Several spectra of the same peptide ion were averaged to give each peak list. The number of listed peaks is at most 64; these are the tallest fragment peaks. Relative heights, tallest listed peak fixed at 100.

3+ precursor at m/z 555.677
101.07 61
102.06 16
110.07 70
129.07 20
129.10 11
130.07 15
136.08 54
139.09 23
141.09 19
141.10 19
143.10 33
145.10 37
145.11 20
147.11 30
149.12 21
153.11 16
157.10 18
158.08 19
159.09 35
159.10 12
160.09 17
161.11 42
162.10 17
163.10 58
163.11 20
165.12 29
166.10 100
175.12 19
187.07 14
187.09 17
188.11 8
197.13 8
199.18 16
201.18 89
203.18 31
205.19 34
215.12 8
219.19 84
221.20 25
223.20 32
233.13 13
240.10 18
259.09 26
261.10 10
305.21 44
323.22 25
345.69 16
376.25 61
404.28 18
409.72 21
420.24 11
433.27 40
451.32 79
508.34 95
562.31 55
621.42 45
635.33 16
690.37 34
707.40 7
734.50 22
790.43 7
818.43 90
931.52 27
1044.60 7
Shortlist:
1. [iTRAQ8plex]-AGEQQIIIGK[iTRAQ8plex] | 99%
Modifications: an iTRAQ 8-plex tag on the N-terminus and an iTRAQ 8-plex tag on K10
Monoisotopic mass: 1664.0082 Da
Bond coverage: 9 of 9
Protein match: Lipoprotein-releasing system transmembrane protein LolE (lolE, P75958)
Residues whose order the peaks leave open: none
Fragment matches: Q immonium (101.07) | E immonium (102.06) | whole tag (305.21) | b1 (376.25) | b2 (433.27) | y1 (451.32) | y2 (508.34) | b3 (562.31) | y3 (621.42) | b4 (690.37) | y4 (734.50) | a5 (790.43) | b5 (818.43) | b6 (931.52) | b7 (1044.60)

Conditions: Species: Escherichia coli. The data were collected using HCD fragmentation.